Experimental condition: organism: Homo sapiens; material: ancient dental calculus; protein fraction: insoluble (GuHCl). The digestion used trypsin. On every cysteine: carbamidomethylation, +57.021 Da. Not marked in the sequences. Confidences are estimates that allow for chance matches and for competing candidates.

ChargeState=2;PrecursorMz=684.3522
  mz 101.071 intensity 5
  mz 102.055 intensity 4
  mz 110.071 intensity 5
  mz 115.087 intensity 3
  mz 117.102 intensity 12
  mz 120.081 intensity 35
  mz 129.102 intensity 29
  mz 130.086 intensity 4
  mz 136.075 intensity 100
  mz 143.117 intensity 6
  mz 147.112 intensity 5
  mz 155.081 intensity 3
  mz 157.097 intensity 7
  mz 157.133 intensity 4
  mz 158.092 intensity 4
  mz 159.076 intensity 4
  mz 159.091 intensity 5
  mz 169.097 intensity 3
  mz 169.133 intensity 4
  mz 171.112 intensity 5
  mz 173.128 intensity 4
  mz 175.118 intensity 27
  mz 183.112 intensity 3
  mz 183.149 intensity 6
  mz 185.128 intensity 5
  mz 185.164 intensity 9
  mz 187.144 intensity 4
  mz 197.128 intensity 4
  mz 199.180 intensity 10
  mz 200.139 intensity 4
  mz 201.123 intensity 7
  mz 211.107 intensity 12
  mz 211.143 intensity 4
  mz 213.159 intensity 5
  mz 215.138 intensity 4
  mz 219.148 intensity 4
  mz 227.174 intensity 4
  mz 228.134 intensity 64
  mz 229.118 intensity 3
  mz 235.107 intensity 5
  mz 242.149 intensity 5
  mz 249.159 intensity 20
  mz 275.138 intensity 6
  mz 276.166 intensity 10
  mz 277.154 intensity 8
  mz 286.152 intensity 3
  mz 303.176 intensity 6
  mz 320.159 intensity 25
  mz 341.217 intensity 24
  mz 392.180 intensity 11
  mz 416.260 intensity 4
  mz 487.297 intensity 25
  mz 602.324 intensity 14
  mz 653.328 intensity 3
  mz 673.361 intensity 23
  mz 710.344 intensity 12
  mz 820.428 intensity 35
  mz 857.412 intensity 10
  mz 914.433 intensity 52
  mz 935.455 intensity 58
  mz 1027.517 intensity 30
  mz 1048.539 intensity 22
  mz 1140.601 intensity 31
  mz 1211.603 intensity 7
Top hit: GVYLDFADAIQR - confident
Modified residues: none
Calculated monoisotopic mass: 1366.6881 Da
Backbone bonds with an ion: 10 of 11
Precursor neutral mass: 1366.690 Da
Interpreted peaks:
immonium Y: 136.075
y8+: 935.455
immonium F: 120.081
y7+: 820.428
a2+: 129.102
y1+: 175.118
y4+: 487.297
b3+: 320.159
y6+: 673.361
y9+: 1048.539
int YL-CO: 249.159
y5+: 602.324
int YLD: 392.180
int YL: 277.154
y10+: 1211.603
int LD-CO: 201.123
b2+: 157.097
y2+: 303.176
immonium Q: 101.071
int AI: 185.128
int IQ: 242.149
int AI-CO: 157.133
y3+: 416.260
y1-NH3+: 158.092
int LD: 229.118
y2-NH3+: 286.152